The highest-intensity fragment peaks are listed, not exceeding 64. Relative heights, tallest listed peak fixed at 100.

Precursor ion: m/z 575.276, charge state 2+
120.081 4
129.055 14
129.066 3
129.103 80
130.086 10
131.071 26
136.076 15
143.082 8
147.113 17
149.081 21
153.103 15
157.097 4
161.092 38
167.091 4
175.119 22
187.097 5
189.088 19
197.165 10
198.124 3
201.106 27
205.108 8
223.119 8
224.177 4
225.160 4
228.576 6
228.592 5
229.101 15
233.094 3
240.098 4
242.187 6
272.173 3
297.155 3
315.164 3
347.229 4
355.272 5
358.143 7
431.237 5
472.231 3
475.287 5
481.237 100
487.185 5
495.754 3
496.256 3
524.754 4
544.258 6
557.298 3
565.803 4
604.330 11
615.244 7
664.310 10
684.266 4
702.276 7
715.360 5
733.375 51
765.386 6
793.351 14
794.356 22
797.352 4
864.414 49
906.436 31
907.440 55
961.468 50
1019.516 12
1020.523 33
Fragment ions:
- 129.103: y1-H2O
- 130.086: y1-NH3
- 147.113: y1
- 161.092: a2
- 189.088: b2
- 242.187: y2-H2O
- 347.229: y3
- 358.143: PME internal
- 472.231: y8-H2O(2+)
- 475.287: y4
- 481.237: y8(2+)
- 487.185: PMEE internal
- 524.754: y9(2+)
- 604.330: y5
- 615.244: PMEEQ internal
- 702.276: PMEEQS internal
- 715.360: y6-H2O
- 733.375: y6
- 864.414: y7
- 961.468: y8
Putative peptide: TSPMEEQSLK, probability 0.99
PTMs: none; Theoretical neutral mass: 1148.5383 Da; Intensity explained: 51%; Backbone bonds with an ion: 8 of 9; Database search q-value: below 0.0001; Protein's organism: Homo sapiens; Residues the ladder does not order: S8-L9

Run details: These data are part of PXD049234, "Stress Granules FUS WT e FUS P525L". Taxon: Homo sapiens. The proteins were cleaved with trypsin. Run on Orbitrap Exploris 480, fragmented with HCD.